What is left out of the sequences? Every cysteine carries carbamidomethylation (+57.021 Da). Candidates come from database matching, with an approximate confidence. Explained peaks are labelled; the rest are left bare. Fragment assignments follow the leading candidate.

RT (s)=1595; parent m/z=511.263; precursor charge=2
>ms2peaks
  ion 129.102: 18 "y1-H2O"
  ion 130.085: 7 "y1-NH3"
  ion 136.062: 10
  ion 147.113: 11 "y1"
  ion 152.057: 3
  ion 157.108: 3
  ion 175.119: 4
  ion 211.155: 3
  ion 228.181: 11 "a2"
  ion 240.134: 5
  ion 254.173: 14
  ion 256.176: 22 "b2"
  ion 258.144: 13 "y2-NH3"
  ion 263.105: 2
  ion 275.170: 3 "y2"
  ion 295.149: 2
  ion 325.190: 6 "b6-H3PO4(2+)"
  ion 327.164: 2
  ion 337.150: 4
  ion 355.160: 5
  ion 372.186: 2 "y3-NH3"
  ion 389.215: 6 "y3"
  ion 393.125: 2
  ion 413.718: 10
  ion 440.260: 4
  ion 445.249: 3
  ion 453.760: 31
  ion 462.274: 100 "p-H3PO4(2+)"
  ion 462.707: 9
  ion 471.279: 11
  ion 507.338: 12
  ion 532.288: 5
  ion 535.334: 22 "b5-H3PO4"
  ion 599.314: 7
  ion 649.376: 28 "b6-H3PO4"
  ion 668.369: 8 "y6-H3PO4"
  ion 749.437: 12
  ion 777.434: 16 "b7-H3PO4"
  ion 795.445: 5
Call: RVPS[Phospho]INQK, 99%
Intensity explained: 62% | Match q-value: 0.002 | Protein match: X-linked retinitis pigmentosa GTPase regulator (RPGR, Q92834) | Residues: 958-965 | Observed mass: 1020.511 Da | Stretches of unproven order: R1-V2, P3-I5

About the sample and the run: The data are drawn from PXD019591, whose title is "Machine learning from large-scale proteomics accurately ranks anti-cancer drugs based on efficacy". Organism of origin: Homo sapiens. Sample conditions: material: cancer cell line. The digest was prepared with trypsin. These spectra were measured on Q Exactive Plus.